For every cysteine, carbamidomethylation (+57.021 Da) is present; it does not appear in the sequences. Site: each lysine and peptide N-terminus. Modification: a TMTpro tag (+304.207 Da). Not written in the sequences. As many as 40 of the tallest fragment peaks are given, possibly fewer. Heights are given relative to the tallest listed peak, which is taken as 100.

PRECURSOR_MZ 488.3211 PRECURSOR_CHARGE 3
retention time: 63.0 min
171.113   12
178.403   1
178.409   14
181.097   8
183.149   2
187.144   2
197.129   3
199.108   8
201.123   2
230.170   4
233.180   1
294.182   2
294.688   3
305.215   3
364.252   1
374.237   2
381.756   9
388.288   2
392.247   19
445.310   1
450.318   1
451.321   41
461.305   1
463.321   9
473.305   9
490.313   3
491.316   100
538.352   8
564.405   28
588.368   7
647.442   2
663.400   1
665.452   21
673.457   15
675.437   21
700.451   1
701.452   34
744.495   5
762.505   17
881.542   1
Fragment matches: [(451.321, "y1 +K"), (564.405, "y2 +L"), (665.452, "y3 +T"), (762.505, "y4 +P"), (381.756, "y4^2+"), (392.247, "b1 +S"), (491.316, "b2 +V"), (588.368, "b3 +P"), (701.452, "b4 +L"), (647.442, "y3-H2O"), (744.495, "y4-H2O"), (473.305, "b2-H2O"), (881.542, "b6-H2O"), (364.252, "a1"), (463.321, "a2"), (673.457, "a4"), (171.113, "int(PT-CO)"), (181.097, "int(PT-H2O)"), (197.129, "int(VP)"), (199.108, "int(PT)"), (305.215, "intact tag")]
Leading candidate: SVPLPTLK
Chance of being right: 99%
Runners-up: none close
Modifications: only the fixed ones | Elemental formula: C56[13C]14H121N11[15N]4O17 | Matched intensity: 83% | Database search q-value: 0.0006 | Organism: Homo sapiens | Precursor neutral mass: 1461.941 Da | Order not shown by the fragments: none

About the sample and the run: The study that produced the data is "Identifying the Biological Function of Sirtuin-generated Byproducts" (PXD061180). The sample comes from Homo sapiens. Experimental condition: strain: HCT116; material: cell lysate; extract: soluble fraction after 48-58 °C heat gradient; multiplexed treatments: water control, O-acetyl-ADP-ribose, ADP-ribose, nicotinamide, NAD, AMP (1 mM each). Proteolysis was carried out with trypsin. Instrument used: Orbitrap Fusion Lumos. Fragmentation used: HCD.